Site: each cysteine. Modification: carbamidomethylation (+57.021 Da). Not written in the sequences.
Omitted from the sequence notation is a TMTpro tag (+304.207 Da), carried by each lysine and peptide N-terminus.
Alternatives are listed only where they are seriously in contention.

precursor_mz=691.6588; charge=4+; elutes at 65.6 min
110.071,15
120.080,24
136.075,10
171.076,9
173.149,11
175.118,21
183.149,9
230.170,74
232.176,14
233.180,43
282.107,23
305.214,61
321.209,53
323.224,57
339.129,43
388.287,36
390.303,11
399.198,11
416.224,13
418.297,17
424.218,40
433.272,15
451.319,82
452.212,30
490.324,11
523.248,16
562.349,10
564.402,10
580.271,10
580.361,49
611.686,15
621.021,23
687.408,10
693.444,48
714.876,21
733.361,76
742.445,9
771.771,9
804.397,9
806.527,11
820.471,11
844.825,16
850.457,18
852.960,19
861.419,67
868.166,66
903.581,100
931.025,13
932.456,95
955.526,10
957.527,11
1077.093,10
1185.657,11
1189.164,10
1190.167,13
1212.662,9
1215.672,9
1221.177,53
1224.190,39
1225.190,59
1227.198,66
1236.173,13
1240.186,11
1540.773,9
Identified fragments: {"451.319": "y1", "580.361": "y2", "693.444": "y3", "806.527": "y4", "903.581": "y5", "418.297": "b1", "490.324": "b3++", "714.876": "b6++", "931.025": "b7++", "621.021": "b7+++", "771.771": "b11+++", "562.349": "y2-H2O", "390.303": "a1", "687.408": "parent-NH3++++", "305.214": "whole tag"}
Sequence: LKECCEKPLLEK
Reliability: confident, 99%
Molecular formula: C98[13C]28H215N21[15N]8O33S2
Calculated mass: 2762.6181 Da
Mass error: -4.3 ppm
Share of listed intensity explained: 26%
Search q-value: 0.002
Taxon: Homo sapiens
Measured neutral mass: 2762.606 Da
Residues whose order the peaks leave open: K2-E3, C4-E6

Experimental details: The sample was taken from Homo sapiens. Proteins were digested with trypsin. Peptides were fragmented with HCD and the spectra were recorded on Orbitrap Exploris 480.